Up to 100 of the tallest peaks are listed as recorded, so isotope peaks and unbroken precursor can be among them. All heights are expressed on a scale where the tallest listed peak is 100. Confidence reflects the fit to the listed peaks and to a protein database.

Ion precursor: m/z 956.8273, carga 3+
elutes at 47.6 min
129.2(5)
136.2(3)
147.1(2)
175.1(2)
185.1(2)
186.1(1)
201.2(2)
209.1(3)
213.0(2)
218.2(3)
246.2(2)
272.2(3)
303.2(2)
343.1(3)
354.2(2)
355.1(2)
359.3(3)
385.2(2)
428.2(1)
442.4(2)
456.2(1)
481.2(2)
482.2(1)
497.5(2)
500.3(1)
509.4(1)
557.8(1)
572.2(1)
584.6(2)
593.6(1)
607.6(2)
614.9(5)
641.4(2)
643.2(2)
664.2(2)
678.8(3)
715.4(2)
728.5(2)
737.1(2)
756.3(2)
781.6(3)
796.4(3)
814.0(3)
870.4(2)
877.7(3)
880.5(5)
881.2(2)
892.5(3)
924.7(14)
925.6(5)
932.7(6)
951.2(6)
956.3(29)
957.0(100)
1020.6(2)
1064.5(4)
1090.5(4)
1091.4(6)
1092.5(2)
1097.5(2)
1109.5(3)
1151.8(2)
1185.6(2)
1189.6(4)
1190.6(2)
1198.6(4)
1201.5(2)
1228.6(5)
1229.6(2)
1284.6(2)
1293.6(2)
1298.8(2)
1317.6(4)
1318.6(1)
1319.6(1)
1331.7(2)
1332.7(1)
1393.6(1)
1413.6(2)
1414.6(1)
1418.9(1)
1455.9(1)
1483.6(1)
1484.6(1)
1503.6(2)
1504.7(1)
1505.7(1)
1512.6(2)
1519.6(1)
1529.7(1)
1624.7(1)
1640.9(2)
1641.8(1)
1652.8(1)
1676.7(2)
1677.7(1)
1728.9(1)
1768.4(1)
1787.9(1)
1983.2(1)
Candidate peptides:
1. NGELTRTLNDAVEVKHADNTLTFGPR, probability 0.90
Modified residues: none; Elemental formula: C122H198N38O42; Intensity explained: 22%; Bond coverage: 11 of 25; Neutral mass: 2867.460 Da
Peaks accounted for:
y1+	175.1
y2+	272.2
b9++	500.3
b10++	557.8
y11++	614.9
y12++	678.8
y13++	728.5
b16-H2O++	880.5
b17++	924.7
precursor-H2O+++	951.2
y9+	1020.6
b20++	1090.5
y10+	1091.4
y10+ isotope	1092.5
b10-NH3+	1097.5
b11+	1185.6
y11+	1228.6
y11+ isotope	1229.6
b13+	1413.6
b13+ isotope	1414.6
y13+	1455.9
b14+	1512.6
b15+	1640.9
b15+ isotope	1641.8

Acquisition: The digest was prepared with trypsin. Fragment spectra were generated by HCD and measured on Orbitrap Fusion. Fragments were measured at unit resolution, so match them within 0.5 m/z.